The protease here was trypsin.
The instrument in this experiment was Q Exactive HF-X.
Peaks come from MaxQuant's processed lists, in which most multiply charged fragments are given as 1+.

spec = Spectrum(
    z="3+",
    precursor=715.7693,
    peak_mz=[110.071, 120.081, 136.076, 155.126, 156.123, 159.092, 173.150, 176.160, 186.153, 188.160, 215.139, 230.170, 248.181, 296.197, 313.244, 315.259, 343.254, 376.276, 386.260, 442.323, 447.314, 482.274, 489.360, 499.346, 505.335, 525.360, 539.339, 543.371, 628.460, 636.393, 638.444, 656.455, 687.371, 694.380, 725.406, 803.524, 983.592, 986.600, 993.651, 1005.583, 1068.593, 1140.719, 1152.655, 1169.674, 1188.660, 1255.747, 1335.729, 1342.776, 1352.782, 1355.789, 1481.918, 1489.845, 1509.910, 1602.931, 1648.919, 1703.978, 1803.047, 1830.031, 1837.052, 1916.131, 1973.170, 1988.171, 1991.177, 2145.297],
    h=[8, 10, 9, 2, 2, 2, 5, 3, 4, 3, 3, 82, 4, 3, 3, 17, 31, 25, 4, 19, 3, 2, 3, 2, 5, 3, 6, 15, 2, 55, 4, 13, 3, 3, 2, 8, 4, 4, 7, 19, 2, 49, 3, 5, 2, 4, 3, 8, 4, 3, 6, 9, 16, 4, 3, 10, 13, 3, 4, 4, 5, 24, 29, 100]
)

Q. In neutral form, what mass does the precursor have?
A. By the relation M = (m/z − 1.00728) × 3, M is 2144.286 Da.

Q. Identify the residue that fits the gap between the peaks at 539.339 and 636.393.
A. Gap of 97.054 observed, consistent with residue mass 97.053 for proline (P).

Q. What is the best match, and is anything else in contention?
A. [+229.1629]-IVTLFSDFK[+229.1629]PYK[+229.1629], probability 99%

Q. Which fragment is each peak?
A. 2145.297 = p, 230.170 = intact tag, 636.393 = y3, 1140.719 = y5, 343.254 = b1, 376.276 = y1, 1005.583 = b7, 442.323 = b2, 315.259 = a1, 1509.910 = b9, 543.371 = b3, 1803.047 = y11, 656.455 = b4, 1703.978 = y10, 120.081 = F immonium, 136.076 = Y immonium, 1489.845 = y8, 803.524 = b5, 1342.776 = y7, 993.651 = y4, 1481.918 = a9, 539.339 = y2, 505.335 = FK[+229.1629] internal, 638.444 = b4-H2O, 1602.931 = y9, 1255.747 = y6, 525.360 = b3-H2O, 215.139 = TL internal, 1152.655 = b8, 628.460 = a4

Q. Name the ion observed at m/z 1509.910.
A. The identity of the m/z 1509.910 peak is b9: the first 9 residues (IVTLFSDFK), charge 1+.

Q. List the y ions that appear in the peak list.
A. y1, y2, y3, y4, y5, y6, y7, y8, y9, y10 and y11.